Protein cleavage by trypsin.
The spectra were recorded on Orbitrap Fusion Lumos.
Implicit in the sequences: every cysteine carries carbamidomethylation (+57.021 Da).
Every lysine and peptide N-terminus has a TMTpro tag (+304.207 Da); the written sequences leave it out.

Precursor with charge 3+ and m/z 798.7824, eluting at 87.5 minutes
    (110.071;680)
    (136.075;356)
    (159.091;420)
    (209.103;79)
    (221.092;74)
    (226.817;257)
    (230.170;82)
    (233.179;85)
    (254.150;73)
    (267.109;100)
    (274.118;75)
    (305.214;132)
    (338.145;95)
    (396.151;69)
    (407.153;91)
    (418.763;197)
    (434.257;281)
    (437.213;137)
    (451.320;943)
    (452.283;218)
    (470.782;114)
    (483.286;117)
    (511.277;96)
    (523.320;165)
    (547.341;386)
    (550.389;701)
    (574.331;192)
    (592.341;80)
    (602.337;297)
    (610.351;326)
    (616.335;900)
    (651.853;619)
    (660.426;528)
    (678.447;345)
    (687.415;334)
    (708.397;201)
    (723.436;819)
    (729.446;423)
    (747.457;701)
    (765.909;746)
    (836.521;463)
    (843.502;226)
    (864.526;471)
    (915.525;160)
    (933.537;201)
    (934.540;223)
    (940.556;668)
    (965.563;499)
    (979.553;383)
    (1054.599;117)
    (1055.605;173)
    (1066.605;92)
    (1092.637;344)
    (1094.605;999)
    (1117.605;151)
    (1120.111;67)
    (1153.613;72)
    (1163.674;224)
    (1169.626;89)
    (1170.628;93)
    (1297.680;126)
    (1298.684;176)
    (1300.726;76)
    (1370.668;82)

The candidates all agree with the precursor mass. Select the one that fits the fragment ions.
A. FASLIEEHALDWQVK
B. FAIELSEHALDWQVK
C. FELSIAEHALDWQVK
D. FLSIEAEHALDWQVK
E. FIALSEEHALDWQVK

Choice A, FASLIEEHALDWQVK. Count of matched b and y ions: 19 for A, 16 for B, 15 for C, 15 for D and 16 for E.

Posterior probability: 99%
Assignments:
m/z 1094.605: b7
m/z 451.320: y1
m/z 616.335: b8(2+)
m/z 723.436: b4
m/z 765.909: b11(2+)
m/z 550.389: y2
m/z 110.071: imm(H)
m/z 651.853: b9(2+)
m/z 965.563: b6
m/z 864.526: y4
m/z 836.521: b5
m/z 159.091: imm(W)
m/z 979.553: y5
m/z 678.447: y3
m/z 1092.637: y6
m/z 610.351: b3
m/z 1163.674: y7
m/z 452.283: b1
m/z 708.397: b10(2+)
m/z 523.320: b2
m/z 437.213: int(HALD)
m/z 305.214: intact tag
m/z 267.109: int(EH)
m/z 338.145: int(EHA)
m/z 1066.605: a7
m/z 592.341: b3-H2O
m/z 209.103: int(HA)
m/z 1300.726: y8
m/z 396.151: int(EEH)
Apparently also in the isolation window: EILSWYGADNPGVLTNLAR/3 at m/z 798.43, with b2 547.341, y5 574.331, b3 660.426, y6 687.415, b4 747.457, y8 843.502, b5 933.537, y9 940.556, y10 1054.599, y11 1169.626, y13 1297.680